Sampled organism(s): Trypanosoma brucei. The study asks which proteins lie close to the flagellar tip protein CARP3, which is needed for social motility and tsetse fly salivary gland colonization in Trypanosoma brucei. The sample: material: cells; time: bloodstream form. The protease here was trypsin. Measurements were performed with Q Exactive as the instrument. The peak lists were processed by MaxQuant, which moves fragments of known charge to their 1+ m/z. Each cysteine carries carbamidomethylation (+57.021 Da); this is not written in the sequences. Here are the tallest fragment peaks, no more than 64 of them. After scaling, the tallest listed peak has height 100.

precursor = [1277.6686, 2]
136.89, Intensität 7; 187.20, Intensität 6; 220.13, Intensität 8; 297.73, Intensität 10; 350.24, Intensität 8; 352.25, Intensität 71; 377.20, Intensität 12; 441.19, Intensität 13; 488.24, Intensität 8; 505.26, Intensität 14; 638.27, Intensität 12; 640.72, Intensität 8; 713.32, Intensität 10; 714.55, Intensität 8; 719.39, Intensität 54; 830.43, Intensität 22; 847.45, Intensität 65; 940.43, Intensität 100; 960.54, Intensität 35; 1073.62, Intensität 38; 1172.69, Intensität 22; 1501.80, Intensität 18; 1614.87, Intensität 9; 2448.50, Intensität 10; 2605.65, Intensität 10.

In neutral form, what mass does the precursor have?
2553.323 Da, the result of (m/z minus 1.00728) times 2.

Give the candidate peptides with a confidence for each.
1) [Gln->pyro-Glu]-QLSESQGNLIDDVVLIQTLQETK: high, 99%

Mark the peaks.
| m/z | ion |
|---|---|
| 377.20 | y3+ |
| 441.19 | b4+ |
| 488.24 | y4-NH3+ |
| 505.26 | y4+ |
| 638.27 | b6-H2O+ |
| 713.32 | b7+ |
| 719.39 | y6+ |
| 830.43 | y7-NH3+ |
| 847.45 | y7+ |
| 940.43 | b9+ |
| 960.54 | y8+ |
| 1073.62 | y9+ |
| 1172.69 | y10+ |
| 1501.80 | y13+ |
| 1614.87 | y14+ |